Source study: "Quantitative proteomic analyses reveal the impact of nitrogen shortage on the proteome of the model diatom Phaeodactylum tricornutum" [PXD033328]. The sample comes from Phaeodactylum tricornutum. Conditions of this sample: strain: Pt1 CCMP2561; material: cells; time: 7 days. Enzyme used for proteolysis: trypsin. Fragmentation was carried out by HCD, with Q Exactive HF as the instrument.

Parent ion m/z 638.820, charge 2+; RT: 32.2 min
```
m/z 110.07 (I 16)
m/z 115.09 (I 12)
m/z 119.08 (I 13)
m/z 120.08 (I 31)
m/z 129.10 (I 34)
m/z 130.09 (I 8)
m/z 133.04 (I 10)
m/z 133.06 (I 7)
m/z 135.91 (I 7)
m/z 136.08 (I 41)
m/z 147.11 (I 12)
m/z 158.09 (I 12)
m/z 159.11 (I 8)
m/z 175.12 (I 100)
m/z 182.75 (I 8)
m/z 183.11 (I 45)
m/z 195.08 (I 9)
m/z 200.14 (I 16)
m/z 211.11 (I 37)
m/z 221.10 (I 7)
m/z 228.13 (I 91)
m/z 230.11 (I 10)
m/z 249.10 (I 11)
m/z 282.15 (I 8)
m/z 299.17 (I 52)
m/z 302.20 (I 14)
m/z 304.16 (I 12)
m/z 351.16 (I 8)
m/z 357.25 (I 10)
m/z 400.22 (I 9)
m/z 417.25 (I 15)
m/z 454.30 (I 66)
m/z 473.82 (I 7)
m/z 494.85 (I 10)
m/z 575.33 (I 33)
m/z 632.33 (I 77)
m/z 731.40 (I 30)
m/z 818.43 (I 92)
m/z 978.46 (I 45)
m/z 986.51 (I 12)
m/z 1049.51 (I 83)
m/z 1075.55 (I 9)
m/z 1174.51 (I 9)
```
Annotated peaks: 175.12 (y1 +R); 304.16 (y2 +E); 417.25 (y3 +L); 632.33 (y5 +SQ); 731.40 (y6 +V); 818.43 (y7 +S); 978.46 (y8 +C[Carbamidomethyl]); 1049.51 (y9 +A); 228.13 (b2 +LN); 299.17 (b3 +A); 158.09 (y1-NH3); 400.22 (y3-NH3); 211.11 (b2-NH3); 282.15 (b3-NH3); 200.14 (a2); 133.04 (imm. C(cam))
Proposed peptide: LNAC[Carbamidomethyl]SVSQLER
Confidence: 0.99
Chemical formula: C51H89N17O19S | Share of listed intensity explained: 60% | Measured neutral mass: 1275.625 Da | Order not fixed by the main ion series: L1-N2, S7-Q8